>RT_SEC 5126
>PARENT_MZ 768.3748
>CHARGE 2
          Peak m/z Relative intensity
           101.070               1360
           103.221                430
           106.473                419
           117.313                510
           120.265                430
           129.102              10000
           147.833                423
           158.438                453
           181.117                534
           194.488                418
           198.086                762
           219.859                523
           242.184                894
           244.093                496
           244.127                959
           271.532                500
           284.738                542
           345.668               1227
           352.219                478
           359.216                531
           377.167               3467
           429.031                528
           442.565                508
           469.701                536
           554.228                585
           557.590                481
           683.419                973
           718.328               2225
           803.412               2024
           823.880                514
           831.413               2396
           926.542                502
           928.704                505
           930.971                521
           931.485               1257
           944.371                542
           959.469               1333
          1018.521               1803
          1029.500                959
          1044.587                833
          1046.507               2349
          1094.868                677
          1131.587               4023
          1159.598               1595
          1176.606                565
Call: DQRNGFIQSLKDD (firm, 99%)
Mods: none
Calculated mass: 1534.7376 Da
Bonds covered: 6 of 12
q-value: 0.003
Source protein: Immunoglobulin G-binding protein A (spa, P38507)
Protein positions: 59-71
Order not fixed by the main ion series: D1-Q2, R3-F6, K11-D13
Fragment assignments: 1131.59: a10, 377.17: y3, 831.41: b7, 1046.51: b9, 718.33: b6, 803.41: a7, 1159.60: b10, 101.07: Q immonium, 959.47: b8, 554.23: b5-17, 244.09: b2

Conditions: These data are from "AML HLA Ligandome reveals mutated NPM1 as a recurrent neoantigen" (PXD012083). The sample originates from Homo sapiens. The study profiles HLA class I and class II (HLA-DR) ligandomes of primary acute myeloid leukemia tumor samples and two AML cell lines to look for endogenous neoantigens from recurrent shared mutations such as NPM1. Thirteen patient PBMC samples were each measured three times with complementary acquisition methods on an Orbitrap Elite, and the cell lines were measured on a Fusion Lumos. Conditions of this sample: material: peripheral blood mononuclear cells; clinical group: acute myeloid leukemia; extract: HLA-bound peptides (immunoprecipitation). These are peptides measured without any protease digest. Peptide fragmentation: HCD.